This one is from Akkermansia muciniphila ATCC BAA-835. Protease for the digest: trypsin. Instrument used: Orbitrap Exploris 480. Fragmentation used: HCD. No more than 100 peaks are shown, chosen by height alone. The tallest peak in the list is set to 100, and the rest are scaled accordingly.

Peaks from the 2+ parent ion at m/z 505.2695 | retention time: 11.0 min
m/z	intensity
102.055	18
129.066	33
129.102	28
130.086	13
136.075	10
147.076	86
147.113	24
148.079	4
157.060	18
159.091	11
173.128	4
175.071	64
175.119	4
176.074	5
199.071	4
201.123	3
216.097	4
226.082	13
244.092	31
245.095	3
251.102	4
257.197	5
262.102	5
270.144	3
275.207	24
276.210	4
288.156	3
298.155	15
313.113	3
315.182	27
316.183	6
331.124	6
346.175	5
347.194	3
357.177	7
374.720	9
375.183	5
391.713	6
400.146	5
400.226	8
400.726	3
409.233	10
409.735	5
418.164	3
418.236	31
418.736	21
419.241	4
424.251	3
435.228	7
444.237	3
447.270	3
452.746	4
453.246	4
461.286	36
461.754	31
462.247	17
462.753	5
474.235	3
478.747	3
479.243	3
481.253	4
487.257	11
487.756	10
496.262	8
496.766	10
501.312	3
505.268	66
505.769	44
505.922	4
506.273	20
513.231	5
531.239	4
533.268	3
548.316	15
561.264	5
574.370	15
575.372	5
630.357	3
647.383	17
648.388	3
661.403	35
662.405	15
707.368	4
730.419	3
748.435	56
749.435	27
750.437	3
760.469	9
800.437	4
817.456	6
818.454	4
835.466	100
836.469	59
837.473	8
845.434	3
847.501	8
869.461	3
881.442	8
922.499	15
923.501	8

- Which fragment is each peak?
  129.102 y1-H2O
130.086 y1-NH3
147.076 a2
147.113 y1
148.079 a2+i
157.060 b2-H2O
159.091 Imm-W
173.128 internal SI-CO
175.071 b2
176.074 b2+i
201.123 internal SI
244.092 b3-H2O
245.095 b3-H2O+i
257.197 y2-H2O
262.102 b3
270.144 internal SSI-H2O
275.207 y2
276.210 y2+i
288.156 internal SSI
315.182 internal WK
316.183 internal WK+i
331.124 b4-H2O
374.720 y6(2+)
409.233 y7-H2O(2+)
409.735 y7-H2O(2+)+i
418.236 y7(2+)
418.736 y7(2+)+i
419.241 y7(2+)+2i
452.746 y8-H2O(2+)
453.246 y8-H2O(2+)+i
461.286 y3
461.754 y8(2+)
474.235 internal SSIW
496.262 parent-H2O(2+)
505.268 parent(2+)
505.769 parent(2+)+i
506.273 parent(2+)+2i
531.239 b6-H2O
574.370 y4
575.372 y4+i
661.403 y5
662.405 y5+i
730.419 y6-H2O
748.435 y6
749.435 y6+i
750.437 y6+2i
817.456 y7-H2O
818.454 y7-H2O+i
835.466 y7
836.469 y7+i
837.473 y7+2i
922.499 y8
923.501 y8+i

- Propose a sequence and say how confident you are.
  SSSSSIWKK
Match confidence: high

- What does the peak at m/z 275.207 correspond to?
  Peak at m/z 275.207, assigned y2: the last 2 residues (KK), charge 1+.

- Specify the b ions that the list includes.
  b2 and b3.

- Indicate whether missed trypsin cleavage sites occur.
  After K8; 1 in total.

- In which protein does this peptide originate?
  Uncharacterized protein (Amuc_1144, B2UR85), residues 45 to 53.